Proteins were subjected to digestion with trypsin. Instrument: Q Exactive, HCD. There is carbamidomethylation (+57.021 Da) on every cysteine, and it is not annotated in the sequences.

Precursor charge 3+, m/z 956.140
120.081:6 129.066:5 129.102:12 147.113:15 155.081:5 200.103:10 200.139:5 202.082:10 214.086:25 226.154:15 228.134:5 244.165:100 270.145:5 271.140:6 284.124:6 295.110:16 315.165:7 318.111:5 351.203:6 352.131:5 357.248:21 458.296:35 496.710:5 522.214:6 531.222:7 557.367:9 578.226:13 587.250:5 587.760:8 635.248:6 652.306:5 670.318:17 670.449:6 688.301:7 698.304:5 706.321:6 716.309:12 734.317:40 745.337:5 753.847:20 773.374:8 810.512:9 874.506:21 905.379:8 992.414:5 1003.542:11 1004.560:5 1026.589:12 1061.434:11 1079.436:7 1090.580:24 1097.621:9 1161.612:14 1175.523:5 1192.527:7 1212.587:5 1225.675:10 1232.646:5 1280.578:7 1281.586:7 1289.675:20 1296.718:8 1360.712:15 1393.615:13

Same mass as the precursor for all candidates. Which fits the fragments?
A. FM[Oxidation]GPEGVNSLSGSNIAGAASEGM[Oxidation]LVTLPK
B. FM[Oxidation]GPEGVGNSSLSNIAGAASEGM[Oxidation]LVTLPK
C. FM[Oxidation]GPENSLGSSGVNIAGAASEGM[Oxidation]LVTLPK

Select B (FM[Oxidation]GPEGVGNSSLSNIAGAASEGM[Oxidation]LVTLPK).

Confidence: near certain
Explained peaks:
y2	244.17
b7	734.32
y4	458.30
y10	1090.58
y8	874.51
y3	357.25
y13	1289.68
b7-CH4SO	670.32
b2	295.11
y2-H2O	226.15
y14	1360.71
y1	147.11
y11	1161.61
b5	578.23
y1-H2O	129.10
b7-H2O	716.31
b11-H2O	1061.43
y9	1003.54
y13-CH4SO	1225.68
internal AGA	200.10
internal NS	202.08
y5	557.37
y11-CH4SO	1097.62
y14-CH4SO	1296.72
b9	905.38
b11	1079.44
b12	1192.53
internal LSN	315.17
b6	635.25
a7	706.32
y6	670.45
internal GPE	284.12
internal VGN	271.14
immonium F	120.08
b3	352.13
internal NI-CO	200.14
internal GP	155.08
b10	992.41
y12	1232.65
internal AG	129.07
internal NI	228.13